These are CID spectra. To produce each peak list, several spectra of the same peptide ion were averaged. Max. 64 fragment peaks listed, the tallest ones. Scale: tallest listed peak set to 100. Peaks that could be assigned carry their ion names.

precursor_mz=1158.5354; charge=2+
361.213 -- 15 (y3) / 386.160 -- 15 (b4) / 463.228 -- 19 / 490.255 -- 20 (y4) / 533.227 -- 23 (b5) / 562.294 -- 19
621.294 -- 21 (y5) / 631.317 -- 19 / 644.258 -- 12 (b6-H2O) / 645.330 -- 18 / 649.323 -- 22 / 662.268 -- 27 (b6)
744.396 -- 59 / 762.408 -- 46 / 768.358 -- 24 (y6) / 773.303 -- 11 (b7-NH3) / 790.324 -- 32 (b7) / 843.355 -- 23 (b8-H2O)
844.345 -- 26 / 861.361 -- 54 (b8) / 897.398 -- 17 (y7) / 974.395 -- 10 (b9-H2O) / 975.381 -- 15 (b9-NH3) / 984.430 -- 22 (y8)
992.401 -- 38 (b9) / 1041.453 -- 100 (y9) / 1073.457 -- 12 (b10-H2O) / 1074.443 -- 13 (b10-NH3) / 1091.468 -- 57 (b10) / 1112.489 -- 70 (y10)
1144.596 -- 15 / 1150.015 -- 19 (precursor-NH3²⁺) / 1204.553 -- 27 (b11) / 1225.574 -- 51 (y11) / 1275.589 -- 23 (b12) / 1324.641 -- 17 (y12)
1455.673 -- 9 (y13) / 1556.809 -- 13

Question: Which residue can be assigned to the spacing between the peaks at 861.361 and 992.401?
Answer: Gap 131.040: methionine (M), residue mass 131.040.

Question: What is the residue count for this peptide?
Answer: Residues: 21.

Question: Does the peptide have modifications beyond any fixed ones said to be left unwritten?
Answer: The answer is no.

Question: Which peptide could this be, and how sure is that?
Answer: ENAAFEQAMVLAGSEFMESVR
Match probability: 0.99
Could also be: none